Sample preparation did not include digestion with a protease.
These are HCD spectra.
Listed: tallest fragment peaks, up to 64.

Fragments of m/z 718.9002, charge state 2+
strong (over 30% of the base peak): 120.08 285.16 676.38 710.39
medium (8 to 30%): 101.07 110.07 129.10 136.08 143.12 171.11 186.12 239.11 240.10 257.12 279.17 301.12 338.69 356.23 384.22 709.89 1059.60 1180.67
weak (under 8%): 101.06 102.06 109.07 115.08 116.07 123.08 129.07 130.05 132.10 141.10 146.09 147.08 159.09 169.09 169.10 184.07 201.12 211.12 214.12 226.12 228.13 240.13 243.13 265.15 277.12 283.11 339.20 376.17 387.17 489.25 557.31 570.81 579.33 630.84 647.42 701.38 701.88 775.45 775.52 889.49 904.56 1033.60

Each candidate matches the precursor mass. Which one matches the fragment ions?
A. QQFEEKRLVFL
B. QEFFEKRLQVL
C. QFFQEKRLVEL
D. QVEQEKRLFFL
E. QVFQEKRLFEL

Pick A, QQFEEKRLVFL. b and y ion matches: 8 for A, 1 for B, 1 for C, 3 for D and 3 for E.

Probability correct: 0.99
Explained peaks:
- Imm-F, 120.08
- precursor-NH3²⁺, 710.39
- precursor-H2O²⁺, 709.89
- b2-NH3, 240.10
- y2, 279.17
- y9, 1180.67
- b2, 257.12
- a1, 101.07
- b2-H2O, 239.11
- Imm-E, 102.06
- y1, 132.10
- b9-H2O²⁺, 570.81
- y8, 1033.60
- b3-NH3, 387.17
- y6, 775.52
- y7, 904.56
- y5, 647.42